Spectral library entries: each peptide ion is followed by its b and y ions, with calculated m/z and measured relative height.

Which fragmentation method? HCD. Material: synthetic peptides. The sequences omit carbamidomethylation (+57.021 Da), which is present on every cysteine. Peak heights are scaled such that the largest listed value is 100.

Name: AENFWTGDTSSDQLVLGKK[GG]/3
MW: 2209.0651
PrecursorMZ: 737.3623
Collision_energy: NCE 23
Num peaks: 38
201.087 32 b_2
261.156 14 y_1
315.130 37 b_3
329.716 4 y_5^2
386.258 2 y_6^2
389.251 8 y_2
446.272 72 y_3
450.287 3 y_7^2
462.198 32 b_4
551.317 2 y_9^2
559.356 81 y_4
594.833 4 y_10^2
645.357 7 y_11^2
648.278 27 b_5
658.425 66 y_5
702.870 4 y_12^2
731.381 47 y_13^2
749.325 13 b_6
771.509 21 y_6
781.905 77 y_14^2
806.347 1 b_7
874.944 100 y_15^2
899.567 5 y_7
921.374 4 b_8
948.479 33 y_16^2
1005.500 46 y_17^2
1014.594 3 y_8
1022.421 2 b_9
1101.626 4 y_9
1109.453 1 b_10
1188.658 4 y_10
1289.706 2 y_11
1311.512 3 b_12
1439.571 7 b_13
1461.754 2 y_13
1552.655 3 b_14
1562.802 2 y_14
1651.724 1 b_15

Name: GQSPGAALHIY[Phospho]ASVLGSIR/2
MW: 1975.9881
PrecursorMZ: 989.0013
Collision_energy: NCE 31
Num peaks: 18
175.119 7 y_1
186.087 5 b_2
432.257 7 y_4
545.341 14 y_5
569.268 6 b_7
648.329 14 y_11^2
704.871 13 y_12^2
731.441 4 y_7
740.390 17 y_13^2
804.419 13 y_15^2
819.411 7 b_9
852.945 100 y_16^2
896.461 37 y_17^2
932.495 14 b_10
1045.508 25 y_9
1295.651 26 y_11
1408.735 8 y_12
1479.772 5 y_13

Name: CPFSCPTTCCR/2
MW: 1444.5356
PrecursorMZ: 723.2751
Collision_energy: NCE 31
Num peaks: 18
175.119 3 y_1
258.091 11 b_2
335.150 3 y_2
397.668 5 y_6^2
405.159 44 b_3
477.683 7 y_7^2
492.191 14 b_4
495.180 7 y_3
594.733 1 y_9^2
596.228 7 y_4
643.260 21 y_10^2
652.222 5 b_5
697.276 6 y_5
794.328 100 y_6
954.359 37 y_7
1041.391 56 y_8
1188.459 29 y_9
1285.512 4 y_10

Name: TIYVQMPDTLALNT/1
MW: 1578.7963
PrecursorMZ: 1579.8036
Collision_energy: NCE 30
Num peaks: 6
215.139 59 b_2
378.202 100 b_3
477.271 50 b_4
605.329 28 b_5
736.370 54 b_6
844.441 52 y_8

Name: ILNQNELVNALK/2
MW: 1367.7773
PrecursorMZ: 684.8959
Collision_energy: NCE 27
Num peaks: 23
147.113 56 y_1
227.175 100 b_2
260.197 50 y_2
331.234 23 y_3
341.218 32 b_3
445.277 76 y_4
469.277 13 b_4
514.790 13 y_9^2
544.345 46 y_5
571.812 97 y_10^2
628.354 35 y_11^2
657.429 42 y_6
712.362 6 b_6
786.472 32 y_7
825.446 3 b_7
900.515 69 y_8
924.515 3 b_8
1028.573 31 y_9
1038.558 8 b_9
1109.595 5 b_10
1142.616 86 y_10
1222.679 2 b_11
1255.700 8 y_11

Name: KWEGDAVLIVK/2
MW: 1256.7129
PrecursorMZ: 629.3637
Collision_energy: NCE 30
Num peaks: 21
147.113 73 y_1
246.181 84 y_2
315.182 16 b_2
359.265 24 y_3
393.693 2 b_7^2
444.224 16 b_3
450.235 16 b_8^2
472.349 22 y_4
506.777 8 b_9^2
565.316 11 y_10^2
616.273 11 b_5
642.455 14 y_6
687.310 5 b_6
757.482 5 y_7
786.378 46 b_7
814.503 49 y_8
899.462 94 b_8
943.546 100 y_9
1012.546 86 b_9
1111.615 32 b_10
1129.625 86 y_10

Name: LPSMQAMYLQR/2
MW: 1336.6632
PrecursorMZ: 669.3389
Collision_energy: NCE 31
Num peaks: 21
175.119 14 y_1
211.144 19 b_2
298.176 19 b_3
303.178 10 y_2
416.262 14 y_3
429.217 4 b_4
455.234 2 y_7^2
520.754 3 y_8^2
557.275 6 b_5
564.270 1 y_9^2
579.325 28 y_4
612.797 100 y_10^2
628.312 3 b_6
710.365 43 y_5
759.353 2 b_7
781.403 77 y_6
909.461 63 y_7
922.416 2 b_8
1040.502 40 y_8
1127.534 90 y_9
1224.586 18 y_10

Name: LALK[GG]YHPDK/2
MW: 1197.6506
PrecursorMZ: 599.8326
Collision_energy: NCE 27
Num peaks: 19
147.113 11 y_1
185.128 39 b_2
262.140 6 y_2
298.213 5 b_3
359.193 89 y_3
451.230 11 y_6^2
496.251 20 y_4
507.772 100 y_7^2
526.780 3 b_8^2
540.350 16 b_4
543.291 62 y_8^2
659.315 50 y_5
703.414 11 b_5
840.473 50 b_6
901.453 51 y_6
937.525 3 b_7
1014.537 58 y_7
1052.552 8 b_8
1085.574 21 y_8

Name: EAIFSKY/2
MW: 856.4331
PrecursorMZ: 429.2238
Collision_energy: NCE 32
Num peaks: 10
182.081 14 y_1
201.087 30 b_2
272.642 5 y_4^2
310.176 76 y_2
314.171 3 b_3
329.184 5 y_5^2
397.208 82 y_3
544.277 100 y_4
657.361 14 y_5
728.398 2 y_6

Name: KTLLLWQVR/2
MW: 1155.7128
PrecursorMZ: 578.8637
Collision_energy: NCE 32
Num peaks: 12
175.119 52 y_1
230.150 17 b_2
274.187 5 y_2
343.234 10 b_3
402.246 17 y_3
456.318 14 b_4
569.402 10 b_5
588.325 81 y_4
701.409 90 y_5
814.493 79 y_6
927.577 100 y_7
1028.625 97 y_8

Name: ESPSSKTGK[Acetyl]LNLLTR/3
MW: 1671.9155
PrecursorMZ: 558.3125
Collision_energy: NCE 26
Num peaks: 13
217.082 7 b_2
276.167 7 y_2
365.235 2 y_6^2
389.251 22 y_3
502.335 17 y_4
593.369 10 y_10^2
616.378 32 y_5
636.885 22 y_11^2
680.401 39 y_12^2
728.928 100 y_13^2
772.444 5 y_14^2
956.589 2 y_8
1057.636 5 y_9

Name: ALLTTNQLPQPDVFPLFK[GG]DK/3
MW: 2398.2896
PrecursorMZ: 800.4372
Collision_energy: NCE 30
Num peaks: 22
147.113 4 y_1
185.128 21 b_2
399.260 6 b_4
431.245 26 y_6^2
504.278 9 y_3
504.779 11 y_7^2
651.346 20 y_4
660.353 28 y_10^2
724.383 5 y_11^2
742.409 16 b_7
764.430 10 y_5
772.909 18 y_12^2
829.451 4 y_13^2
855.493 24 b_8
861.483 100 y_6
950.502 5 y_15^2
1008.551 29 y_7
1080.605 16 b_10
1107.620 10 y_8
1222.647 6 y_9
1319.699 44 y_10
1544.811 15 y_12

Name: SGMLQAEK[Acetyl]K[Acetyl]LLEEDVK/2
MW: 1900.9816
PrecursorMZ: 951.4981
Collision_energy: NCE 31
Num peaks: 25
147.113 16 y_1
246.181 30 y_2
276.101 100 b_3
361.208 20 y_3
389.185 32 b_4
490.251 32 y_4
517.244 13 b_5
588.281 14 b_6
593.340 3 y_9^2
619.293 50 y_5
717.324 6 b_7
732.377 56 y_6
757.409 2 y_12^2
813.951 2 y_13^2
845.461 56 y_7
887.429 10 b_8
1015.567 51 y_8
1057.535 12 b_9
1170.619 7 b_10
1185.672 46 y_9
1283.703 1 b_11
1314.715 54 y_10
1385.752 90 y_11
1513.811 26 y_12
1626.895 4 y_13

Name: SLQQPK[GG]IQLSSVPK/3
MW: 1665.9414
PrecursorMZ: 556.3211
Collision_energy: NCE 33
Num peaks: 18
147.113 9 y_1
201.123 30 b_2
244.166 100 y_2
329.182 17 b_3
343.234 5 y_3
398.719 1 b_6^2
430.266 6 y_4
457.241 14 b_4
517.298 26 y_5
557.335 5 y_9^2
605.861 69 y_10^2
630.382 34 y_6
758.441 25 y_7
796.431 6 b_6
871.525 17 y_8
909.515 4 b_7
1113.663 3 y_9
1210.715 13 y_10